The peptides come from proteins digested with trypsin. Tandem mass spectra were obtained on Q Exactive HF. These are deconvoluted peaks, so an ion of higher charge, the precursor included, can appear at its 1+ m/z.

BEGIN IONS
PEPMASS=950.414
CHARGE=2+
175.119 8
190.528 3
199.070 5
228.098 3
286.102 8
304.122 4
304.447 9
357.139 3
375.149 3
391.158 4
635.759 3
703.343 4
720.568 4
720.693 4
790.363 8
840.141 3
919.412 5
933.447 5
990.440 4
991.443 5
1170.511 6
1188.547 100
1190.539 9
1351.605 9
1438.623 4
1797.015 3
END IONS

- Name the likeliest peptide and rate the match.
  ASSESSYPTAESQAEAER
Confidence: confident, 99%

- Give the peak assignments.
  175.119,y_1
228.098,b_3-H2O
357.139,b_4-H2O
375.149,b_4
703.343,y_6
790.363,y_7
919.412,y_8
990.440,y_9
991.443,y_9 M+1
1170.511,y_11-H2O
1188.547,y_11
1351.605,y_12
1438.623,y_13

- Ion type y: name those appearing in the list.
  y1, y6, y7, y8, y9, y11, y12 and y13.

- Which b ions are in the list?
  b4.

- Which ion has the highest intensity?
  mz=1188.547; ion=y_11; description=the last 11 residues (PTAESQAEAER), charge 1+

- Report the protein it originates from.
  mRNA export factor GLE1 (GLE1, Q53GS7), residues 296 to 313.